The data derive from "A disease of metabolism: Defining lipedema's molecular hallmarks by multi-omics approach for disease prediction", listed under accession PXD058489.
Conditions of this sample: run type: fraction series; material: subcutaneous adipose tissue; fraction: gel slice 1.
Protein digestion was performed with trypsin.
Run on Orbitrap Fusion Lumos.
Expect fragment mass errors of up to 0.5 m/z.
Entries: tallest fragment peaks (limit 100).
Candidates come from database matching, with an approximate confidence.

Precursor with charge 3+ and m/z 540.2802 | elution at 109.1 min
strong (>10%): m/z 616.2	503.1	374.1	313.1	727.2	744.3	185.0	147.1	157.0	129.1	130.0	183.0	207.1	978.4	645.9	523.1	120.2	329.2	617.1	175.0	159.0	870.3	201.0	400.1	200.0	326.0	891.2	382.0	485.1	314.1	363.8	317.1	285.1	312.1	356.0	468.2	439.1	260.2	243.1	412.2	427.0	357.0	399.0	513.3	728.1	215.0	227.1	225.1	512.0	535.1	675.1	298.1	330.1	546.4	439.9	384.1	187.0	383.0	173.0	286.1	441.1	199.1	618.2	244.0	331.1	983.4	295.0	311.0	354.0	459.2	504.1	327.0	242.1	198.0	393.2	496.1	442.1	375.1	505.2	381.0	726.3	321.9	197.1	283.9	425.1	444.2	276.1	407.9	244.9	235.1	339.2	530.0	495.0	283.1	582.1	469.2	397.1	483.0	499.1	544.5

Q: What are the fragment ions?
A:
147.1	y1
727.2	y6
616.2	y10++
129.1	y1-H2O or b2++
120.2	Imm-F
728.1	y6 isotope

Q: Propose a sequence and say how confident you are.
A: KKMFDLETNEHVK
Match probability: 99%

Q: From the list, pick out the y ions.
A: y1, y6 and y10.

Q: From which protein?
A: A-type potassium channel modulatory protein DPP6 (DPP6, P42658), residues 571 to 583.

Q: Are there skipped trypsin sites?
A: Cleavage was missed after K1 and K2, for a total of 2.